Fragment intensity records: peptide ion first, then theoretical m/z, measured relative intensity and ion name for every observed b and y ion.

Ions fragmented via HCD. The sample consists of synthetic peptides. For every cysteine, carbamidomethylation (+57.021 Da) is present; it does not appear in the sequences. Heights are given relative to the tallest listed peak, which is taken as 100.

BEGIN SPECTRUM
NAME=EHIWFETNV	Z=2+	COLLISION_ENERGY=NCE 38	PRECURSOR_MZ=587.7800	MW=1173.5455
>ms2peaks
842.383 | 7% (b(6))
713.341 | 21% (b(5))
566.272 | 18% (b(4))
380.193 | 100% (b(3))
267.109 | 88% (b(2))
232.129 | 9% (y(2))
118.086 | 12% (y(1))
END SPECTRUM

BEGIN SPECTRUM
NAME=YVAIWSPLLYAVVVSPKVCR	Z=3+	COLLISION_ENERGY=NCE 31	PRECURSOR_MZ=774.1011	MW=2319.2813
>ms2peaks
1600.924 | 10% (y(14))
1390.787 | 11% (y(12))
1277.703 | 41% (y(11))
1277.693 | 41% (b(11))
1114.640 | 37% (y(10))
1043.603 | 32% (y(9))
1043.592 | 32% (b(9))
1029.582 | 37% (y(18)²⁺)
994.064 | 12% (y(17)²⁺)
937.521 | 64% (y(16)²⁺)
930.508 | 11% (b(8))
845.466 | 45% (y(7))
844.482 | 63% (y(15)²⁺)
800.966 | 88% (y(14)²⁺)
746.398 | 42% (y(6))
720.372 | 7% (b(6))
695.897 | 6% (y(12)²⁺)
659.366 | 19% (y(5))
639.355 | 11% (y(11)²⁺)
522.305 | 5% (y(9)²⁺)
447.260 | 9% (b(4))
334.176 | 100% (b(3))
263.139 | 78% (b(2))
175.119 | 11% (y(1))
END SPECTRUM

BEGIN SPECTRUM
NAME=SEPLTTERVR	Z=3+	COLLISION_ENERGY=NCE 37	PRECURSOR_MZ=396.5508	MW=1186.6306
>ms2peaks
874.510 | 10% (y(7))
761.426 | 25% (y(6))
660.379 | 12% (y(5))
559.331 | 7% (y(4))
507.267 | 2% (b(9)²⁺)
486.285 | 77% (y(8)²⁺)
437.759 | 100% (y(7)²⁺)
430.288 | 9% (y(3))
381.217 | 66% (y(6)²⁺)
330.693 | 8% (y(5)²⁺)
314.135 | 3% (b(3))
280.169 | 5% (y(4)²⁺)
274.187 | 13% (y(2))
217.082 | 28% (b(2))
215.648 | 12% (y(3)²⁺)
175.119 | 63% (y(1))
END SPECTRUM

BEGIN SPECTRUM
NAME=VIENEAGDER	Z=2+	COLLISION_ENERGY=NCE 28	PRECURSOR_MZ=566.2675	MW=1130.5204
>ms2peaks
1032.459 | 8% (y(9))
919.375 | 100% (y(8))
828.373 | 1% (b(8))
790.333 | 41% (y(7))
676.290 | 16% (y(6))
656.325 | 1% (b(6))
585.288 | 5% (b(5))
547.247 | 35% (y(5))
516.733 | 7% (y(9)²⁺)
476.210 | 23% (y(4))
460.191 | 5% (y(8)²⁺)
456.245 | 3% (b(4))
419.188 | 3% (y(3))
395.670 | 1% (y(7)²⁺)
342.202 | 8% (b(3))
304.162 | 25% (y(2))
213.160 | 44% (b(2))
175.119 | 5% (y(1))
END SPECTRUM

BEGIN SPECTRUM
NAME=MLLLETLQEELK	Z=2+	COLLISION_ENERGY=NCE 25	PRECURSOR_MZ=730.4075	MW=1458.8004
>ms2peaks
1328.767 | 3% (y(11))
1215.683 | 48% (y(10))
1200.618 | 2% (b(10))
1102.599 | 68% (y(9))
989.515 | 85% (y(8))
942.533 | 2% (b(8))
860.472 | 51% (y(7))
814.474 | 4% (b(7))
759.425 | 21% (y(6))
701.390 | 8% (b(6))
664.887 | 6% (y(11)²⁺)
646.341 | 22% (y(5))
608.345 | 22% (y(10)²⁺)
600.343 | 14% (b(5))
551.803 | 4% (y(9)²⁺)
518.282 | 13% (y(4))
495.261 | 2% (y(8)²⁺)
471.300 | 17% (b(4))
389.239 | 5% (y(3))
358.216 | 85% (b(3))
260.197 | 8% (y(2))
245.132 | 100% (b(2))
147.113 | 12% (y(1))
END SPECTRUM

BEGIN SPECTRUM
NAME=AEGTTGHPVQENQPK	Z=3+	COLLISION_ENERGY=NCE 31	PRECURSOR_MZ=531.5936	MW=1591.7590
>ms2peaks
939.489 | 43% (y(8))
761.368 | 11% (y(14)²⁺)
743.368 | 7% (y(6))
696.847 | 100% (y(13)²⁺)
668.336 | 8% (y(12)²⁺)
617.812 | 17% (y(11)²⁺)
615.310 | 5% (y(5))
567.289 | 10% (y(10)²⁺)
554.257 | 3% (b(11)²⁺)
538.778 | 5% (y(9)²⁺)
470.248 | 10% (y(8)²⁺)
258.108 | 2% (b(3))
244.166 | 23% (y(2))
201.087 | 30% (b(2))
147.113 | 3% (y(1))
END SPECTRUM

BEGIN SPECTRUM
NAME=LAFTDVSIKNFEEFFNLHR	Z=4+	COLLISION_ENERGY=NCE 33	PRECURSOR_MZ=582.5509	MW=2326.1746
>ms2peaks
1352.638 | 34% (y(10))
1238.595 | 24% (y(9))
1091.527 | 15% (y(8))
998.500 | 47% (y(16)²⁺)
962.484 | 46% (y(7))
947.976 | 28% (y(15)²⁺)
890.462 | 16% (y(14)²⁺)
840.928 | 46% (y(13)²⁺)
833.442 | 67% (y(6))
740.870 | 34% (y(11)²⁺)
686.373 | 98% (y(5))
539.305 | 100% (y(4))
425.262 | 36% (y(3))
417.224 | 15% (y(6)²⁺)
343.690 | 11% (y(5)²⁺)
312.178 | 43% (y(2))
185.128 | 93% (b(2))
175.119 | 56% (y(1))
END SPECTRUM

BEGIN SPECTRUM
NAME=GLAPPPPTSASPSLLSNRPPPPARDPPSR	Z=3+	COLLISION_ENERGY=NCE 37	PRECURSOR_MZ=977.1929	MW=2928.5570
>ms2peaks
1344.714 | 1% (y(26)²⁺)
1296.188 | 3% (y(25)²⁺)
1247.662 | 8% (y(24)²⁺)
1237.661 | 2% (b(25)²⁺)
1199.135 | 6% (y(23)²⁺)
1186.633 | 4% (y(11))
1160.595 | 1% (b(13))
1150.609 | 1% (y(22)²⁺)
1100.085 | 2% (y(21)²⁺)
1073.563 | 1% (b(12))
1021.051 | 9% (y(19)²⁺)
977.534 | 7% (y(18)²⁺)
969.526 | 1% (b(20)²⁺)
895.474 | 1% (y(8))
593.820 | 2% (y(11)²⁺)
571.283 | 2% (y(5))
456.257 | 100% (y(4))
436.255 | 1% (b(5))
359.204 | 1% (y(3))
339.203 | 2% (b(4))
242.150 | 6% (b(3))
175.119 | 5% (y(1))
171.113 | 11% (b(2))
END SPECTRUM

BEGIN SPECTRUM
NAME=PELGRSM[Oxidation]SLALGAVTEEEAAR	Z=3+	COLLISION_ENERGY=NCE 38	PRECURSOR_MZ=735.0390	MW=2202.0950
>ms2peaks
1216.617 | 12% (y(12))
1145.580 | 17% (y(11))
1058.530 | 29% (b(10))
1032.496 | 77% (y(10))
987.493 | 17% (b(9))
975.474 | 22% (y(9))
904.437 | 46% (y(8))
874.409 | 14% (b(8))
805.369 | 100% (y(7))
704.321 | 38% (y(6))
640.341 | 4% (b(6))
614.821 | 6% (b(12)²⁺)
586.311 | 7% (b(11)²⁺)
575.278 | 41% (y(5))
553.309 | 6% (b(5))
529.769 | 29% (b(10)²⁺)
494.250 | 23% (b(9)²⁺)
446.236 | 25% (y(4))
437.708 | 36% (b(8)²⁺)
397.208 | 5% (b(4))
394.192 | 17% (b(7)²⁺)
340.187 | 8% (b(3))
317.193 | 18% (y(3))
246.156 | 8% (y(2))
227.103 | 39% (b(2))
175.119 | 42% (y(1))
END SPECTRUM

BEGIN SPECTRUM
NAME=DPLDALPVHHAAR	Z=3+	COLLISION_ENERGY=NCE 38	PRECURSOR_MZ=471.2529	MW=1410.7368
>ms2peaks
1086.580 | 2% (y(10))
971.553 | 3% (y(9))
900.516 | 3% (y(8))
787.432 | 100% (y(7))
690.379 | 18% (y(6))
625.319 | 1% (b(6))
600.336 | 3% (y(11)²⁺)
591.311 | 42% (y(5))
543.794 | 6% (y(10)²⁺)
512.235 | 4% (b(5))
486.280 | 5% (y(9)²⁺)
454.252 | 54% (y(4))
450.762 | 7% (y(8)²⁺)
441.198 | 5% (b(4))
394.220 | 67% (y(7)²⁺)
345.693 | 8% (y(6)²⁺)
326.171 | 13% (b(3))
317.193 | 21% (y(3))
296.159 | 46% (y(5)²⁺)
246.156 | 5% (y(2))
227.630 | 11% (y(4)²⁺)
213.087 | 26% (b(2))
175.119 | 18% (y(1))
END SPECTRUM

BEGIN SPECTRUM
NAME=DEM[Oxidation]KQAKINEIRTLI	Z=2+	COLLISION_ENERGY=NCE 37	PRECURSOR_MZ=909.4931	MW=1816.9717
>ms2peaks
1298.779 | 62% (y(11))
1170.720 | 100% (y(10))
1099.683 | 74% (y(9))
971.588 | 85% (y(8))
858.504 | 56% (y(7))
744.461 | 20% (y(6))
615.419 | 62% (y(5))
502.335 | 20% (y(4))
392.112 | 32% (b(3))
245.077 | 50% (b(2))
END SPECTRUM